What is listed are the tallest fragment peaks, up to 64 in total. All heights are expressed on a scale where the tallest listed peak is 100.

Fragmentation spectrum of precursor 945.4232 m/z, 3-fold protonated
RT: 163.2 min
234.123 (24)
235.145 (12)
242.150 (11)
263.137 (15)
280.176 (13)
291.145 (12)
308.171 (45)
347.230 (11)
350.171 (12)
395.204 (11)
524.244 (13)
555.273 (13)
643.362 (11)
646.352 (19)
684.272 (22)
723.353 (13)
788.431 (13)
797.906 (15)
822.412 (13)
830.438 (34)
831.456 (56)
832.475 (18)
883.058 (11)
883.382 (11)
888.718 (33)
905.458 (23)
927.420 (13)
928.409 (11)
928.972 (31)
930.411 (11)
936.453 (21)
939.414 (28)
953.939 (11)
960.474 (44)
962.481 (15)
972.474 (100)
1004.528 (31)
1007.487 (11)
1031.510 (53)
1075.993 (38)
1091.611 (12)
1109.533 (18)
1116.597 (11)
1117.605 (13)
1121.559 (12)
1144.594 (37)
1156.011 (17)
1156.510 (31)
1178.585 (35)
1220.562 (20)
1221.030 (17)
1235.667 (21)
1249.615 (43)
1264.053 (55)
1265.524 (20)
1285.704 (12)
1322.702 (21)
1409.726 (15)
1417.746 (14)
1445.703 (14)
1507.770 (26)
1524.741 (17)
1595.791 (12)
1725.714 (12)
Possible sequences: {"LH[Carbamidomethyl]SEC[Carbamidomethyl]PFGSVFDEYHPNDSAALER": "less likely", "[Carbamidomethyl]-LHSEC[Carbamidomethyl]PFGSVFDEYHPNDSAALER": "less likely"}
Neutral mass: 2833.248 Da
Peaks accounted for under the best match:
234.123 (24) "unassigned"
235.145 (12) "unassigned"
242.150 (11) "unassigned"
263.137 (15) "unassigned"
280.176 (13) "a2"
291.145 (12) "unassigned"
308.171 (45) "b2"
347.230 (11) "unassigned"
350.171 (12) "unassigned"
395.204 (11) "b3"
524.244 (13) "b4"
555.273 (13) "y10++"
643.362 (11) "unassigned"
646.352 (19) "y6"
684.272 (22) "b5"
723.353 (13) "unassigned"
788.431 (13) "unassigned"
797.906 (15) "unassigned"
822.412 (13) "unassigned"
830.438 (34) "unassigned"
831.456 (56) "unassigned"
832.475 (18) "unassigned"
883.058 (11) "unassigned"
883.382 (11) "unassigned"
888.718 (33) "unassigned"
905.458 (23) "unassigned"
927.420 (13) "unassigned"
928.409 (11) "b7"
928.972 (31) "unassigned"
930.411 (11) "unassigned"
936.453 (21) "unassigned"
939.414 (28) "p-H2O+++"
953.939 (11) "y17++"
960.474 (44) "unassigned"
962.481 (15) "unassigned"
972.474 (100) "y9"
1004.528 (31) "unassigned"
1007.487 (11) "unassigned"
1031.510 (53) "unassigned"
1075.993 (38) "y19++"
1091.611 (12) "unassigned"
1109.533 (18) "y10"
1116.597 (11) "unassigned"
1117.605 (13) "unassigned"
1121.559 (12) "unassigned"
1144.594 (37) "unassigned"
1156.011 (17) "y20++"
1156.510 (31) "y20++ 13C"
1178.585 (35) "unassigned"
1220.562 (20) "unassigned"
1221.030 (17) "unassigned"
1235.667 (21) "unassigned"
1249.615 (43) "unassigned"
1264.053 (55) "y22++"
1265.524 (20) "unassigned"
1285.704 (12) "unassigned"
1322.702 (21) "unassigned"
1409.726 (15) "unassigned"
1417.746 (14) "unassigned"
1445.703 (14) "unassigned"
1507.770 (26) "unassigned"
1524.741 (17) "unassigned"
1595.791 (12) "unassigned"
1725.714 (12) "b14"

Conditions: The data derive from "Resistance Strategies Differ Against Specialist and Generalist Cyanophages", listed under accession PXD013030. The sample: organism: Synechococcus; treatment: cyanophage infection. Cleaved with trypsin. Instrument and fragmentation method: Q Exactive, HCD.